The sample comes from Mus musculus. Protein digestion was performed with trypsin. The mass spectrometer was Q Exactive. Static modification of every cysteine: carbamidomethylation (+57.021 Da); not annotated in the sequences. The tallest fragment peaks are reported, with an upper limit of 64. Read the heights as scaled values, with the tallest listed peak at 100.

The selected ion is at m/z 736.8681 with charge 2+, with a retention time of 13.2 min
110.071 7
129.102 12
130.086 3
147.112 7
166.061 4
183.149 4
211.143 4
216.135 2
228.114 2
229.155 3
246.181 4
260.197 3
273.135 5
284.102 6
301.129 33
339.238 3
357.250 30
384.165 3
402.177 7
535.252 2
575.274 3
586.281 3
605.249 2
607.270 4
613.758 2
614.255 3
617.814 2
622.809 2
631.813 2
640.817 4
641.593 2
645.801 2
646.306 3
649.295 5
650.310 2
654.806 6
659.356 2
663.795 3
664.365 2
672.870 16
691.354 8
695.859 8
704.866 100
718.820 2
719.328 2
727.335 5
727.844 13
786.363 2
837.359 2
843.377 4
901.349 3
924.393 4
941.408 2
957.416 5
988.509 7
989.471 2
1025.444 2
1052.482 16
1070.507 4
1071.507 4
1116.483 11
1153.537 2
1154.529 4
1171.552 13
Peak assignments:
147.112  y1 +K
260.197  y2 +L
357.250  y3 +P
901.349  b7
1116.483  b9 +SK
607.270  b10++ +P
129.102  y1-H2O
130.086  y1-NH3
339.238  y3-H2O
837.359  b7-CH4SO
924.393  b8-CH4SO
1052.482  b9-CH4SO
654.806  b11-H2O++
704.866  prec-CH4SO++
Possible peptides:
- M(+15.99)REM(+15.99)YSASKPLK (prob. 0.90)
Elemental formula: C62H105N17O20S2 | Calculated monoisotopic mass: 1471.7163 Da | Mass error: +3.6 ppm | Intensity explained: 46% | Backbone bonds with an ion: 4 of 11 | Stretches of unproven order: M1-A7, S8-K9